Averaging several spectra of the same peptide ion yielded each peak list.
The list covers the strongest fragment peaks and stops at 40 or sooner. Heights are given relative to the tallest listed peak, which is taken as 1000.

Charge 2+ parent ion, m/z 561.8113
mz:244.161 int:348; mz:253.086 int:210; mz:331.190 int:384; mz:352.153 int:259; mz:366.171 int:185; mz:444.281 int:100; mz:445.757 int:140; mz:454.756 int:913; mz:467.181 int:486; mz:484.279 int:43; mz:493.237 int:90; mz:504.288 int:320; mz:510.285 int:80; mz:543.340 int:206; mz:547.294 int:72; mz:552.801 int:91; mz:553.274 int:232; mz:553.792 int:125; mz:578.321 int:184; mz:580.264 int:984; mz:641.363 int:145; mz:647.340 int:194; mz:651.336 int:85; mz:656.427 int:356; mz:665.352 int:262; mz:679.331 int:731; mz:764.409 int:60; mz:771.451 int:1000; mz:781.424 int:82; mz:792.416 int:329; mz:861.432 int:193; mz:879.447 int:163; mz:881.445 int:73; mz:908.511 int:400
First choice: DVHDIVLSPK
Certainty: 0.99
Mods: none; Formula: C50H83N13O16; Calculated mass: 1121.6081 Da; Explained intensity: 83%
Ions assigned: 244.161 y2, 253.086 HD internal, 331.190 y3, 352.153 b3, 366.171 HDI internal, 444.281 y4, 445.757 y8-H2O^2+, 454.756 y8^2+, 467.181 b4, 504.288 y9^2+, 543.340 y5, 552.801 precursor-H2O^2+, 580.264 b5, 651.336 a6, 656.427 y6, 679.331 b6, 764.409 a7, 771.451 y7, 792.416 b7, 861.432 b8-H2O, 879.447 b8, 908.511 y8

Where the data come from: Material from Zea mays was analysed. Acquired with CID fragmentation.